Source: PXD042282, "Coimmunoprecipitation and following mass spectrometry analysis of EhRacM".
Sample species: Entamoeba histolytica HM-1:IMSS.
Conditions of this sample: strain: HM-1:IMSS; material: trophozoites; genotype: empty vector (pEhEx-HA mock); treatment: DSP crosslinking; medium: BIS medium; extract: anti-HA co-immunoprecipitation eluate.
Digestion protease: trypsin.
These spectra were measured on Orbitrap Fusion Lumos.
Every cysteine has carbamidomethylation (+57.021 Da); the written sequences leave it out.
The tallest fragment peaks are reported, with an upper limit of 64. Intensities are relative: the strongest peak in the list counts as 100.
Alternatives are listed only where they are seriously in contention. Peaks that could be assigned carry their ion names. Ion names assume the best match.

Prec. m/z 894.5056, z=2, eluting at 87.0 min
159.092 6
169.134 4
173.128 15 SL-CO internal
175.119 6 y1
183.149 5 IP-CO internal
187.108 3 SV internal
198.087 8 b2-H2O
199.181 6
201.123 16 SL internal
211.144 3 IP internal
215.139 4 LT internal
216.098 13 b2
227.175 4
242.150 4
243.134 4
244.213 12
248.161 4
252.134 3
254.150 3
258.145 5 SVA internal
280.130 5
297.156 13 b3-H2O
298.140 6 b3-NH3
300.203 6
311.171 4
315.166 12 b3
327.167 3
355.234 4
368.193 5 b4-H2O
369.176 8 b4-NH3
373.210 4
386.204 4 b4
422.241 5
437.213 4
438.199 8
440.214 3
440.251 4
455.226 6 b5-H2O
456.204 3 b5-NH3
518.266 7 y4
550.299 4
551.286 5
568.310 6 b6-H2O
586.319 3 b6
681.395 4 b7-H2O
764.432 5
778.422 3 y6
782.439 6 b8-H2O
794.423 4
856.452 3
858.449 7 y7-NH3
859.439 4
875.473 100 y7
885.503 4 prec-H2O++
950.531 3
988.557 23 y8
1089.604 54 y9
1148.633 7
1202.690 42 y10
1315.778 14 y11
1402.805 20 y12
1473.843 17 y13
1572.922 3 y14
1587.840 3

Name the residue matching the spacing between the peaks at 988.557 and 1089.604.
Spacing 101.047 -> threonine (T), residue mass 101.048.

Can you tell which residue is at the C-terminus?
The residue is arginine (R).

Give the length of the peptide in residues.
It has 16 residues.

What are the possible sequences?
QSVASLLTIPFITQNR
Chance of being right: 99%
Could also be: none
Likely interfering peptide: LLQPIEQQFISITDSFEPINDPKQDGVYITK, charge 4, m/z 894.97; its peaks: b2 227.175, y2 248.161, b3 355.234, b8 950.531, y10 1148.633, y14 1587.840